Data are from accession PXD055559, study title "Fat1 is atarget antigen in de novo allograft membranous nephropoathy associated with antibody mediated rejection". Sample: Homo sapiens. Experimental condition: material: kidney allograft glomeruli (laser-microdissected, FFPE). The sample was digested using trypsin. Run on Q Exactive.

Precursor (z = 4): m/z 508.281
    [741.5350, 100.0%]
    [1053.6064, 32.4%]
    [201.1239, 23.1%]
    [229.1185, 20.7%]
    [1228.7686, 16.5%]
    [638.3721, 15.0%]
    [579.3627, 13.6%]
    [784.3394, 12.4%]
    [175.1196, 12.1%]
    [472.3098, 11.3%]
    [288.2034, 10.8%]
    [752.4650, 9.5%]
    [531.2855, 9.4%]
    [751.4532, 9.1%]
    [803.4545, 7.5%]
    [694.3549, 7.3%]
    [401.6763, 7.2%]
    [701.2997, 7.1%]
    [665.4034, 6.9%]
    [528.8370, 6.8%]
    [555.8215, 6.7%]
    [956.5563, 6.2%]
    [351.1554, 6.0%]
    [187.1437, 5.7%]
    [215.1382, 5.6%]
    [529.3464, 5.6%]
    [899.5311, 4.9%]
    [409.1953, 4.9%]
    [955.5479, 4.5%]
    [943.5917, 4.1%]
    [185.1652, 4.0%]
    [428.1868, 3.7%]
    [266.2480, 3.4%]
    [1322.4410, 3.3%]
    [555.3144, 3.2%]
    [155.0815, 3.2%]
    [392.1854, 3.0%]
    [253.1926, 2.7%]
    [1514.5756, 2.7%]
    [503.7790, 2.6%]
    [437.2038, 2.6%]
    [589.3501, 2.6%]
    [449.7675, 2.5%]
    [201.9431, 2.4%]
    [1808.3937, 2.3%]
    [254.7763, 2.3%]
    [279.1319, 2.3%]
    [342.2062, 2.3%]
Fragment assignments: 741.5350 = y6; 201.1239 = internal-LS; 229.1185 = internal-DI; 1228.7686 = y11; 579.3627 = y10++; 784.3394 = b6-H2O; 175.1196 = y1; 288.2034 = y2; 401.6763 = b6++; 701.2997 = b5; 665.4034 = y12++; 528.8370 = y9++; 351.1554 = b5++; 187.1437 = internal-TL-CO; 215.1382 = internal-TL; 409.1953 = b3; 943.5917 = y8; 428.1868 = b7-H2O++; 392.1854 = b10+++; 503.7790 = precursor-H2O++++; 437.2038 = b7++
Possible sequences:
- HRDYETATLSDIK(+28.03)ALIR (85%)
Modifications: dimethylation on K13
Molecular formula: C89H148N26O28
Monoisotopic mass: 2029.0956 Da
Source protein: Alpha-actinin-4 (ACTN4, O43707)
Residues: 438-454
Species: Homo sapiens
Stretches of unproven order: H1-D3, Y4-E5, I12-L15